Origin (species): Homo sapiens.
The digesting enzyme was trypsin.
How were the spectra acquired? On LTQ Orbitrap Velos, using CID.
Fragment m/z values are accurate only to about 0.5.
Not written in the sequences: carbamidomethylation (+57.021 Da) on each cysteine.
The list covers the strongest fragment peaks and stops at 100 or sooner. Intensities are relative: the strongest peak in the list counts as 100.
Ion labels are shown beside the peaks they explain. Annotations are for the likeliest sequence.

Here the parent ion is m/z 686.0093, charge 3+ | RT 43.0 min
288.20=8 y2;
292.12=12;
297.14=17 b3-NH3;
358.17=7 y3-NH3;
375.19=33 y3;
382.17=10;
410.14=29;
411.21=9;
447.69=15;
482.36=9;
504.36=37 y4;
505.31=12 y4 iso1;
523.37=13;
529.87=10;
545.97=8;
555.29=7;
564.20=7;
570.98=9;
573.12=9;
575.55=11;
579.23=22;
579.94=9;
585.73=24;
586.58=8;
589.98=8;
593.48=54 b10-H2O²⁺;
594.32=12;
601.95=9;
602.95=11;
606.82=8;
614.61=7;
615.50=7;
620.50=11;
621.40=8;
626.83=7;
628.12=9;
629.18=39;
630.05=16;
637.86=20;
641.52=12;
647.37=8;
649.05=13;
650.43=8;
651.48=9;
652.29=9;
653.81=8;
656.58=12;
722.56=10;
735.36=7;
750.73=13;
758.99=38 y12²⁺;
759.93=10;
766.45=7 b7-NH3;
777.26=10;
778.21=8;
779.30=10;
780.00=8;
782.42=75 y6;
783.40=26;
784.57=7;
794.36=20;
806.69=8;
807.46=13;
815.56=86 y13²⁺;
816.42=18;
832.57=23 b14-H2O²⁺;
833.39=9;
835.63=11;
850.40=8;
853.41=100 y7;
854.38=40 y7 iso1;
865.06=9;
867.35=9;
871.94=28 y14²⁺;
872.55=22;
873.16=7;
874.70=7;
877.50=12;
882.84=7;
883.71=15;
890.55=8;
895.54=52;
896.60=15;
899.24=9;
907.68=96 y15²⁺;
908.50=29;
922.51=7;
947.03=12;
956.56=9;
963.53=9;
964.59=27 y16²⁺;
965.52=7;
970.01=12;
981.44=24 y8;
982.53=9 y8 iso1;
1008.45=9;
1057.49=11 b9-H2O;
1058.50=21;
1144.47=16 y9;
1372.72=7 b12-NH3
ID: QNALLRSEYQADYESLR (99%)
Chemical formula: C88H138N26O31
Monoisotopic mass: 2055.0021 Da
Observed mass: 2055.006 Da